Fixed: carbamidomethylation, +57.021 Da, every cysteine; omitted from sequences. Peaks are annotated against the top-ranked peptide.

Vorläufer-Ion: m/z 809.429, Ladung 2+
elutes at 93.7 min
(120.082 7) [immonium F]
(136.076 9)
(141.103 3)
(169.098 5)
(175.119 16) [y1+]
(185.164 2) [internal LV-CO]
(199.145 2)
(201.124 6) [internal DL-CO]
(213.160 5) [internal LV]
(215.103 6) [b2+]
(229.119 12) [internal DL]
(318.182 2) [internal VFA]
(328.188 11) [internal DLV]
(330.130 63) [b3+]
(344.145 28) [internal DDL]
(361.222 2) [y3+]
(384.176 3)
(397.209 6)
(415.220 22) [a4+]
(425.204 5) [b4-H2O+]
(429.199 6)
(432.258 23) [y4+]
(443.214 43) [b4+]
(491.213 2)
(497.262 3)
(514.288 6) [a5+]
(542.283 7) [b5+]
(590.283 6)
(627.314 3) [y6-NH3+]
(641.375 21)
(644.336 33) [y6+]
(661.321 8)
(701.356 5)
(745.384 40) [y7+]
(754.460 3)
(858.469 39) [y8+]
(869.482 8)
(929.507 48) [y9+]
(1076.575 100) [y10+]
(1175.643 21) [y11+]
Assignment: VDDLVFAITPDASVR
Match probability: 99%
Chemical formula: C72H116N18O24
Intensity explained: 86%
Cleavages seen: 11 of 14
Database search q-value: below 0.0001
Neutral mass: 1616.843 Da

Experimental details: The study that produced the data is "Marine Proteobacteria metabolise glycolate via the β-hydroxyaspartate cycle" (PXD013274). The sample comes from Paracoccus denitrificans PD1222. Sample details: strain: PD1222; material: cells; time: mid-exponential phase; extract: SDS lysate, tryptic peptides (SP3). Digestion protease: trypsin. Run on Q Exactive.